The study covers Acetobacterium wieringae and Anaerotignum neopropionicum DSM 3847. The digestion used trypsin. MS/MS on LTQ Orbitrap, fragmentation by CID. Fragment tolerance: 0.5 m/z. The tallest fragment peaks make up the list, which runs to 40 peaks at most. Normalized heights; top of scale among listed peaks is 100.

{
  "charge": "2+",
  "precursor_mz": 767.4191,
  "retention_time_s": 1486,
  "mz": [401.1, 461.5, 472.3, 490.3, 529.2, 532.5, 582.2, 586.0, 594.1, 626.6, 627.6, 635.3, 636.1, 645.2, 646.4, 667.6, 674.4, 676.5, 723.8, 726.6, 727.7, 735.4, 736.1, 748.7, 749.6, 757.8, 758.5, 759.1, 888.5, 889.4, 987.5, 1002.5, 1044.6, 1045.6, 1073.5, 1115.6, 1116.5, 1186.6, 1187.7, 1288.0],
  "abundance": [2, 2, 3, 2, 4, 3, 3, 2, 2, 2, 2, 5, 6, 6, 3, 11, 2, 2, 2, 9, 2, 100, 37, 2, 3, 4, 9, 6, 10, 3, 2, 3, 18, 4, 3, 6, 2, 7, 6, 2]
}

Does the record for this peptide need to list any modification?
Yes; oxidation on M3.

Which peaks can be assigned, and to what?
b4-H2O = 401.1, b5-H2O = 472.3, b5 = 490.3, b6-H2O = 529.2, y13 2+ = 667.6, parent-H2O 2+ = 758.5, y8 = 888.5, b9 = 889.4, y9 = 987.5, b10 = 1002.5, y10 = 1044.6, b11 = 1073.5, y11 = 1115.6, y11 iso1 = 1116.5, y12 = 1186.6

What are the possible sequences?
SLM[+15.9949]AAGVDKLANTVK
Confidence: very high
Other possibilities: -

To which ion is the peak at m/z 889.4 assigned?
At m/z 889.4 the ion is b9, which denotes the first 9 residues (SLMAAGVDK), charge 1+.